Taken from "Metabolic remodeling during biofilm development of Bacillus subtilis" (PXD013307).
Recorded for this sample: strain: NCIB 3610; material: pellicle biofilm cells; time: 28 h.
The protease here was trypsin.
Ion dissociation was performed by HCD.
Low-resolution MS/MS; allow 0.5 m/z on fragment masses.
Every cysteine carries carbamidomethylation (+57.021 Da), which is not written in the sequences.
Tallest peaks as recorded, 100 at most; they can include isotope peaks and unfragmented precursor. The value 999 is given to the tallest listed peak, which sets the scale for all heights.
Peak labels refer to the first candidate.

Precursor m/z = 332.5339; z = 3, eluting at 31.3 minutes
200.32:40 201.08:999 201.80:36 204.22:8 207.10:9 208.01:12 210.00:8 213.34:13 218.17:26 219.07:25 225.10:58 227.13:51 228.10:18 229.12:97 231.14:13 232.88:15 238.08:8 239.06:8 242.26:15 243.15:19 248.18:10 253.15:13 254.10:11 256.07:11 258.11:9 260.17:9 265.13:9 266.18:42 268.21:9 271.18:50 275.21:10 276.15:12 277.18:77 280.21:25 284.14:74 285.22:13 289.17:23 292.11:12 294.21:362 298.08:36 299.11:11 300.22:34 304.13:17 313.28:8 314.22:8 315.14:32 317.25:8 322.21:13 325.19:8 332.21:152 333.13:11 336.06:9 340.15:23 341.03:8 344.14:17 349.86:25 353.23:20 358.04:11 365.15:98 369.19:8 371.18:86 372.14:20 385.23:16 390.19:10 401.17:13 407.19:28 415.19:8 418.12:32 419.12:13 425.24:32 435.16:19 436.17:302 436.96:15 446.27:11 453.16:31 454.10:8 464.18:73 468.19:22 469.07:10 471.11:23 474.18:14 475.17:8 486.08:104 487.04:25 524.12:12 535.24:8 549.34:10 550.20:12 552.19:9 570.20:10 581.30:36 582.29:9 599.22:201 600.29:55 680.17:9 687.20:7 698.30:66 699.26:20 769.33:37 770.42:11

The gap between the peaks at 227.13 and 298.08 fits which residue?
The match is alanine (A): gap 70.95, residue mass 71.04.

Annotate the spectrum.
284.14: y2
371.18: y3
486.08: y4
599.22: y5
300.22: y5²⁺
698.30: y6
769.33: y7
227.13: b2
298.08: b3
425.24: b8²⁺
468.19: y4-H2O
280.21: b3-H2O
372.14: y3 isotope
487.04: y4 isotope
600.29: y5 isotope
699.26: y6 isotope
770.42: y7 isotope

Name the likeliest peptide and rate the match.
LLAVLDSHK - almost certain